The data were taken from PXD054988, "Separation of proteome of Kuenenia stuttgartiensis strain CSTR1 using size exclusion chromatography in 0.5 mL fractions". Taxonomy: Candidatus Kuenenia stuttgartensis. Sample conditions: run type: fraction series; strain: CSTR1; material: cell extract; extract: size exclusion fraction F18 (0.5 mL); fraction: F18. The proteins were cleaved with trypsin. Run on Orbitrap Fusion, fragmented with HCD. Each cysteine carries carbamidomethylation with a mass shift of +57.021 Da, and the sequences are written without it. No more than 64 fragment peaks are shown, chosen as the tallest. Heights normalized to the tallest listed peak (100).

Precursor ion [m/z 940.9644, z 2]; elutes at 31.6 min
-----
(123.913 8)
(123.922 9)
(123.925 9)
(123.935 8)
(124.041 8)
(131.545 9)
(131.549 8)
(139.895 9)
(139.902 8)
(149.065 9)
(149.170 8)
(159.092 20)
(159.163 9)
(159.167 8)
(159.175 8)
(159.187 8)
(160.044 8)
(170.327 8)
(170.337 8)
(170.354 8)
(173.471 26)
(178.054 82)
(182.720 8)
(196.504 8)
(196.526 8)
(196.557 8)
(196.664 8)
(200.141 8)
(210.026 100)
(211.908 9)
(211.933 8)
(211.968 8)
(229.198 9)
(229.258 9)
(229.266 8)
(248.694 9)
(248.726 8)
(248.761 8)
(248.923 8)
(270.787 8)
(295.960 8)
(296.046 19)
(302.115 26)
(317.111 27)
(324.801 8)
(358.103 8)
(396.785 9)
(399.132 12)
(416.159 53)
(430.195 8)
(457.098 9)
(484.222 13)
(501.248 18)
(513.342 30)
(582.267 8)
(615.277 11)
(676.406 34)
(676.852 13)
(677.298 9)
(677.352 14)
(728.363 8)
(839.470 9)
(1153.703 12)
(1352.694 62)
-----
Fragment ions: 676.406 y6, 839.470 y7, 1352.694 y12, 676.852 y12++, 302.115 b2, 416.159 b3, 399.132 b3-NH3, 677.298 PGPDFY internal, 159.092 Imm-W, 677.352 y12++ isotope
Interpretation: WDNIPGPDFYPGYLVK
Certainty: 0.85
Chemical formula: C92H125N19O24; Theoretical neutral mass: 1879.9145 Da; Bond coverage: 5 of 15; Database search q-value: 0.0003; Species: Kuenenia stuttgartiensis; Neutral mass: 1879.914 Da; Stretches of unproven order: W1-D2, P5-F9, P11-K16